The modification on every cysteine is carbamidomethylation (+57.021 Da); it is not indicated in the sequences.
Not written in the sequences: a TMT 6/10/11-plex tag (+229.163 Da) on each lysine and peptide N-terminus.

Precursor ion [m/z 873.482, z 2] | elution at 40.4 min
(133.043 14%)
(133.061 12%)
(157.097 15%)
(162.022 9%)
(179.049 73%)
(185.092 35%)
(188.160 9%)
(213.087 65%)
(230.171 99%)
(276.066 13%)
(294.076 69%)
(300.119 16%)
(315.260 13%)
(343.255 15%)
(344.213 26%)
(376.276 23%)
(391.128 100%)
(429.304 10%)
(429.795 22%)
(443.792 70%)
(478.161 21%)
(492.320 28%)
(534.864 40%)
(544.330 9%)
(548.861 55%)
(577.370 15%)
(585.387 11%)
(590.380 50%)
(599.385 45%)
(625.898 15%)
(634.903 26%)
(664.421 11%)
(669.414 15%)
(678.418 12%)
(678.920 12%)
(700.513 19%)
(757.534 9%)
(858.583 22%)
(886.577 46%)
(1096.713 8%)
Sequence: LKGEPLTASPDC [confident]
Modified residues: only the fixed ones
Formula: C70[13C]8H130N16[15N]2O24S
Bond coverage: 10 of 11
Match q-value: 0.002
Organism: Mus musculus
Neutral mass: 1744.949 Da
Marked peaks: 133.043: immonium C(cam) | 157.097: internal SP-CO | 179.049: y1 | 185.092: internal SP | 213.087: internal PD | 230.171: tag ion | 276.066: y2-H2O | 294.076: y2 | 300.119: internal SPD | 315.260: a1 | 343.255: b1 | 391.128: y3 | 478.161: y4 | 544.330: internal KGE | 548.861: b6^2 | 590.380: b7-H2O^2 | 599.385: b7^2 | 625.898: b8-H2O^2 | 634.903: b8^2 | 669.414: b9-H2O^2 | 678.418: b9^2 | 678.920: b9^2+i | 700.513: b2 | 757.534: b3 | 858.583: a4 | 886.577: b4 | 1096.713: b6

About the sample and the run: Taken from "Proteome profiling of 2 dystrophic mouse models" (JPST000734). This sample is of Mus musculus origin. Sample details: strain: C57BL/6 background; material: tibialis anterior muscle; health: mixed: healthy and Duchenne muscular dystrophy models; multiplexed genotypes: wild type, mdx, mdx52 (3 mice each); fraction: IEF fraction 39. Enzymatic digestion was performed using trypsin. Instrument: Q Exactive, HCD.